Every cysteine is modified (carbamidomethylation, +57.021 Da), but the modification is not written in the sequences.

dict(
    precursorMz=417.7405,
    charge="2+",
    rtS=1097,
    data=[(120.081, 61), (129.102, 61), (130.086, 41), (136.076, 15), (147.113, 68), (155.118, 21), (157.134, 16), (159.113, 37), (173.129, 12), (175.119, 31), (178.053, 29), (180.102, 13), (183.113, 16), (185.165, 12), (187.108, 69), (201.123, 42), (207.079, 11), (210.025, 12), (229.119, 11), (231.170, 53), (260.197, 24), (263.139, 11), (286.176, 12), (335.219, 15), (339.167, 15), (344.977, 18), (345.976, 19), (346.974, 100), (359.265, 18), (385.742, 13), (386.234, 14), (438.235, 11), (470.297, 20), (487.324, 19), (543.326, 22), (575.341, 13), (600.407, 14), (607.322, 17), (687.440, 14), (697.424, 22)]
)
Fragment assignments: 147.113 -> y1; 260.197 -> y2; 359.265 -> y3; 487.324 -> y4; 600.407 -> y5; 687.440 -> y6; 129.102 -> y1-H2O; 130.086 -> y1-NH3; 470.297 -> y4-NH3; 335.219 -> y6-H2O^2; 207.079 -> a2; 385.742 -> precursor-CH4SO^2
Rank 1: M[Oxidation]SLQVIK - very high
Mods: oxidation on M1 | Theoretical neutral mass: 833.4681 Da | Error: -1.9 ppm | Backbone bonds with an ion: 6 of 6 | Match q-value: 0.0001 | Protein: NACHT, LRR and PYD domains-containing protein 2 (NLRP2, Q9NX02)

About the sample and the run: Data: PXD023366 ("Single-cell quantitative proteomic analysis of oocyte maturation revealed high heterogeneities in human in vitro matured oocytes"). Sample species: Homo sapiens. Experimental condition: material: oocyte (single cell); time: germinal vesicle stage; treatment: none (immature). Digest: trypsin. Fragmentation by HCD; spectra measured on Q Exactive HF.